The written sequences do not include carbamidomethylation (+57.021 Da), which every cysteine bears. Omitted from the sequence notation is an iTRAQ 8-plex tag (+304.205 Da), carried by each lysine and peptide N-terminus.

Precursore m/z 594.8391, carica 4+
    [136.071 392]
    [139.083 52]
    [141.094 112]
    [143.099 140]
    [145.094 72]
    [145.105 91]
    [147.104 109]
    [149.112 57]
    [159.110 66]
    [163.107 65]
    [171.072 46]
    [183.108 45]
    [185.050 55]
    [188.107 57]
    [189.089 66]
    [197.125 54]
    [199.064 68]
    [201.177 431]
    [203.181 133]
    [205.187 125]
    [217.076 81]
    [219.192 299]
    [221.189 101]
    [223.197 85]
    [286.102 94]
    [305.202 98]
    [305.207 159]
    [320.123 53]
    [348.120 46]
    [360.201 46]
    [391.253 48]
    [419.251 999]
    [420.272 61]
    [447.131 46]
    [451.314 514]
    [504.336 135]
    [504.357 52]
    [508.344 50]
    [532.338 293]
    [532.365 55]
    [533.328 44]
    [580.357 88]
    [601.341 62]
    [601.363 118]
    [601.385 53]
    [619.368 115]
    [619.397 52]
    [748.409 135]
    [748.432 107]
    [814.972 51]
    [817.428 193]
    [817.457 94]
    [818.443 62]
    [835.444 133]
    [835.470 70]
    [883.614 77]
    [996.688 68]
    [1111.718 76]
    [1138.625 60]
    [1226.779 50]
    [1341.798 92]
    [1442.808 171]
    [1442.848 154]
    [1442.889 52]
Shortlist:
* NLSESVTDDDLKK	confident, 99%
Mods: only the fixed ones; Formula: C81[13C]21H174N25[15N]3O35; Monoisotopic mass: 2375.3312 Da; Matched intensity: 43%; Backbone bonds with an ion: 12 of 12; Measured neutral mass: 2375.327 Da; Stretches of unproven order: none
Annotation:
| m/z | ion |
|---|---|
| 451.314 | y1 |
| 883.614 | y2 |
| 996.688 | y3 |
| 1111.718 | y4 |
| 1226.779 | y5 |
| 1341.798 | y6 |
| 1442.848 | y7 |
| 814.972 | y9++ |
| 419.251 | b1 |
| 532.338 | b2 |
| 619.368 | b3 |
| 748.409 | b4 |
| 835.444 | b5 |
| 601.363 | b3-H2O |
| 817.428 | b5-H2O |
| 391.253 | a1 |
| 504.336 | a2 |
| 447.131 | int. TDDD |

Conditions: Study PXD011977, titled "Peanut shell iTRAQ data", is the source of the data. The biological source of the sample is Arachis hypogaea. Recorded for this sample: run type: fraction series; material: shell; extract: high-pH reversed-phase peptide fraction; itraq channels: mixed treatment conditions. enzyme=trypsin. Acquired on TripleTOF 5600.